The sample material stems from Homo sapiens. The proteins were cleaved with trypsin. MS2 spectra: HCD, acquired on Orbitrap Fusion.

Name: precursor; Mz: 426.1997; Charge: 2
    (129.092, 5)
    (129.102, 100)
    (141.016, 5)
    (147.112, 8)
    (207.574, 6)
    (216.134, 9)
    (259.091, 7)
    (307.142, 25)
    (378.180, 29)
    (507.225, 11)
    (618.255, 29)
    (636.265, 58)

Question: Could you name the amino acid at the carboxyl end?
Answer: That is lysine (K).

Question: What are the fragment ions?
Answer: 147.112 -> y1, 307.142 -> y2, 378.180 -> y3, 507.225 -> y4, 636.265 -> y5, 216.134 -> b2, 129.102 -> y1-18, 618.255 -> y5-18, 259.091 -> int. EE

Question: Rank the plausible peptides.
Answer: SKEEAC(+57.02)K
Estimated confidence: 0.99

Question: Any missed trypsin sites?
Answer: The missed-cleavage count is 1, with no cut after K2.

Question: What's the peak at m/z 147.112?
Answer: The peak at m/z 147.112 is assigned to y1, which represents the last residue (K), charge 1+.